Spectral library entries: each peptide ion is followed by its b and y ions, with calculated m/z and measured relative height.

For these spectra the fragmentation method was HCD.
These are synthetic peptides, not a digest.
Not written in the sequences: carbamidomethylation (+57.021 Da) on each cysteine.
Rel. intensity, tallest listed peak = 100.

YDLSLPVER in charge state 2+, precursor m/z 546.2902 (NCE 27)
(175.119, 4.0) (y1)
(250.645, 2.0) (y4++)
(279.098, 55.0) (b2)
(304.162, 2.0) (y2)
(307.187, 3.0) (y5++)
(392.182, 11.0) (b3)
(403.230, 1.0) (y3)
(407.245, 4.0) (y7++)
(479.214, 10.0) (b4)
(500.283, 100.0) (y4)
(592.298, 3.0) (b5)
(613.367, 27.0) (y5)
(700.399, 55.0) (y6)
(813.483, 34.0) (y7)
(928.510, 13.0) (y8)

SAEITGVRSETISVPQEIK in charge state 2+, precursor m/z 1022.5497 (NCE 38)
(147.113, 29.0) (y1)
(159.076, 14.5) (b2)
(260.197, 27.6) (y2)
(288.119, 30.3) (b3)
(389.239, 17.1) (y3)
(401.203, 5.3) (b4)
(502.251, 5.3) (b5)
(517.298, 5.3) (y4)
(566.286, 2.6) (b11++)
(614.351, 100.0) (y5)
(658.341, 3.9) (b7)
(713.419, 3.9) (y6)
(800.451, 3.9) (y7)
(814.442, 7.9) (b8)
(901.474, 3.9) (b9)
(1030.516, 13.2) (b10)
(1131.564, 11.8) (b11)
(1143.626, 1.3) (y10)
(1244.648, 9.2) (b12)
(1331.680, 30.3) (b13)
(1386.759, 2.6) (y12)
(1430.749, 35.5) (b14)
(1784.902, 3.9) (b17)

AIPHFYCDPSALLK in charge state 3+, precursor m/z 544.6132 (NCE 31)
(147.113, 32.5) (y1)
(185.128, 45.5) (b2)
(187.144, 10.4) (y3++)
(260.197, 27.3) (y2)
(314.705, 29.9) (y6++)
(373.281, 10.4) (y3)
(444.318, 10.4) (y4)
(531.350, 18.2) (y5)
(566.309, 2.6) (b5)
(628.403, 92.2) (y6)
(675.829, 32.5) (y11++)
(724.356, 100.0) (y12++)
(743.430, 15.6) (y7)
(903.460, 11.7) (y8)
(1004.429, 10.4) (b8)
(1066.524, 22.1) (y9)
(1188.514, 18.2) (b10)
(1213.592, 39.0) (y10)

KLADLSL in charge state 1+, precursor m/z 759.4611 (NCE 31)
(219.134, 29.0) (y2)
(242.186, 15.0) (b2)
(313.223, 47.0) (b3)
(332.218, 8.0) (y3)
(428.250, 100.0) (b4)
(518.282, 10.0) (y5)
(541.334, 99.0) (b5)
(628.366, 59.0) (b6)
(631.366, 6.0) (y6)

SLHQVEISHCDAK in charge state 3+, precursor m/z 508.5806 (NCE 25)
(147.113, 8.5) (y1)
(201.123, 11.0) (b2)
(218.150, 86.6) (y2)
(315.637, 7.3) (y5++)
(338.182, 17.1) (b3)
(347.680, 4.9) (b6++)
(359.153, 9.8) (y6++)
(415.695, 9.8) (y7++)
(447.738, 2.4) (b8++)
(466.241, 7.3) (b4)
(480.216, 2.4) (y8++)
(493.208, 8.5) (y4)
(516.267, 3.7) (b9++)
(529.750, 8.5) (y9++)
(565.309, 7.3) (b5)
(593.780, 17.1) (y10++)
(596.282, 1.2) (b10++)
(630.266, 9.8) (y5)
(653.796, 100.0) (b11++)
(662.309, 47.5) (y11++)
(689.314, 9.8) (b12++)
(694.352, 14.6) (b6)
(717.298, 12.2) (y6)
(807.436, 3.7) (b7)
(830.383, 3.7) (y7)
(894.468, 2.4) (b8)
(959.425, 2.4) (y8)
(1058.494, 1.2) (y9)

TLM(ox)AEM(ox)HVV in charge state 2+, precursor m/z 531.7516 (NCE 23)
(215.139, 46.0) (b2)
(217.155, 3.0) (y2)
(354.214, 5.0) (y3)
(362.174, 12.0) (b3)
(423.678, 9.0) (b7++)
(424.686, 73.0) (y7++)
(433.212, 4.0) (b4)
(473.212, 25.0) (b8++)
(481.228, 18.0) (y8++)
(501.249, 8.0) (y4)
(562.254, 3.0) (b5)
(630.292, 12.0) (y5)
(701.329, 44.0) (y6)
(846.348, 5.0) (b7)
(848.364, 100.0) (y7)
(961.448, 1.0) (y8)

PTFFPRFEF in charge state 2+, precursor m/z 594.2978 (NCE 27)
(166.086, 65.0) (y1)
(199.108, 43.0) (b2)
(346.176, 12.0) (b3)
(493.245, 10.0) (b4)
(511.758, 14.0) (b8++)
(695.351, 69.0) (y5)
(842.420, 48.0) (y6)
(893.467, 6.0) (b7)
(989.488, 100.0) (y7)
(1022.509, 22.0) (b8)
(1090.536, 55.0) (y8)

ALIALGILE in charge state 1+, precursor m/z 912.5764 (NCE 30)
(148.060, 1.0) (y1)
(185.128, 16.0) (b2)
(261.145, 17.0) (y2)
(298.213, 49.0) (b3)
(369.250, 69.0) (b4)
(431.250, 2.0) (y4)
(482.334, 12.0) (b5)
(539.355, 100.0) (b6)
(544.334, 5.0) (y5)
(615.371, 2.0) (y6)
(652.439, 24.0) (b7)
(765.523, 2.0) (b8)

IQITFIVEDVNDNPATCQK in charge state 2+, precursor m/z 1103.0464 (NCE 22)
(242.150, 35.3) (b2)
(275.171, 5.9) (y2)
(355.234, 11.8) (b3)
(435.202, 35.3) (y3)
(456.282, 11.8) (b4)
(536.250, 35.3) (y4)
(603.350, 41.2) (b5)
(704.340, 76.5) (y6)
(716.434, 58.8) (b6)
(815.503, 47.1) (b7)
(818.383, 29.4) (y7)
(933.409, 23.5) (y8)
(944.545, 23.5) (b8)
(982.475, 11.8) (y17++)
(1047.452, 76.5) (y9)
(1059.572, 23.5) (b9)
(1146.521, 29.4) (y10)
(1158.641, 41.2) (b10)
(1261.548, 64.7) (y11)
(1387.710, 5.9) (b12)
(1390.590, 100.0) (y12)
(1489.659, 94.1) (y13)
(1501.753, 29.4) (b13)
(1602.743, 58.8) (y14)
(1749.811, 23.5) (y15)